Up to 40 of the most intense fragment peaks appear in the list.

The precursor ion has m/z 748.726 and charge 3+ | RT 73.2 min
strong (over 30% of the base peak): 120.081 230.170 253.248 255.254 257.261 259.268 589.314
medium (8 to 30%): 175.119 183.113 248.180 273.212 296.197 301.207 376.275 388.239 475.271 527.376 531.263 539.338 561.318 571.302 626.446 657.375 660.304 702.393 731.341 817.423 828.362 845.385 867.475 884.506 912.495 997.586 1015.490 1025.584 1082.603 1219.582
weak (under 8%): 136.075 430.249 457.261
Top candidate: [TMT6plex]-ASSNLD[Dehydrated]LLGFGINAENNQR
Confidence in the match: 45%
Measured neutral mass: 2243.156 Da
Peak assignments:
589.314: b4
120.081: imm. F
230.170: whole tag
845.385: y7
997.586: a8
475.271: b3
1015.490: y9
1219.582: y11
175.119: y1
388.239: b2
912.495: b7
884.506: a7
571.302: b4-H2O
1082.603: b9
301.207: b1
660.304: y5
531.263: y4
702.393: b5
561.318: a4
1025.584: b8
731.341: y6
828.362: y7-NH3
273.212: a1
457.261: b3-H2O

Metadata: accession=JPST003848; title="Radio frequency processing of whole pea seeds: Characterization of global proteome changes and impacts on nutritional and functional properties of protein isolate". This one is from Lathyrus oleraceus subsp. oleraceus. Proteins were proteolysed with trypsin. Run on Q Exactive.